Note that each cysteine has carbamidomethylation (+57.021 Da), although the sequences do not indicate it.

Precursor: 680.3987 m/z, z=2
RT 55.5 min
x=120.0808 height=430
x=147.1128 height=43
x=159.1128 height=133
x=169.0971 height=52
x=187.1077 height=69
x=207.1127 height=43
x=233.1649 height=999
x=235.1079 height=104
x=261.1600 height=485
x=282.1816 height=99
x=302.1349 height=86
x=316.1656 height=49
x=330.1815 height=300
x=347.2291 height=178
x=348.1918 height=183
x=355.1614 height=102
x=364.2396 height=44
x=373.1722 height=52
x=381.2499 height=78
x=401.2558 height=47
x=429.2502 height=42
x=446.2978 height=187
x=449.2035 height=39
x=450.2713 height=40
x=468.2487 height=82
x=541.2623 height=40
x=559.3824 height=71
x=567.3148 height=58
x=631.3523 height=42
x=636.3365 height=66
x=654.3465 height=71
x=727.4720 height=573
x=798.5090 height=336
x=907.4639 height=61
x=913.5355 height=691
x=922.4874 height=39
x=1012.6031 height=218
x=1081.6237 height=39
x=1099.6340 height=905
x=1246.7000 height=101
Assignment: IFSVDAPAIVSLK
Posterior probability: 0.99
Mods: none
Theoretical neutral mass: 1358.7810 Da
Mass error: +1.4 ppm
Matched intensity: 92%
Bond coverage: 10 of 12
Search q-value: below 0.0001
Order not shown by the fragments: P7-A8, S11-L12
Peak annotations:
* 147.11 = y1 +K
* 347.23 = y3 +SL
* 446.30 = y4 +V
* 559.38 = y5 +I
* 727.47 = y7 +PA
* 364.24 = y7++
* 798.51 = y8 +A
* 913.54 = y9 +D
* 1012.60 = y10 +V
* 1099.63 = y11 +S
* 1246.70 = y12 +F
* 261.16 = b2 +IF
* 348.19 = b3 +S
* 1081.62 = y11-H2O
* 330.18 = b3-H2O
* 429.25 = b4-H2O
* 233.16 = a2
* 159.11 = internal SV-CO
* 169.10 = internal AP
* 187.11 = internal SV
* 207.11 = internal FS-CO
* 235.11 = internal FS
* 282.18 = internal PAI
* 302.13 = internal SVD
* 355.16 = internal DAPA
* 373.17 = internal SVDA
* 381.25 = internal PAIV
* 449.20 = internal FSVD
* 120.08 = immonium F

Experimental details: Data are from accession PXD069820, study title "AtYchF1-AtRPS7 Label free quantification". In terms of species, the sample is from Arabidopsis thaliana. Sample conditions: material: whole seedlings; time: 11 days old. Protein digestion was performed with trypsin. Spectra from Orbitrap Fusion Lumos, fragmentation method HCD.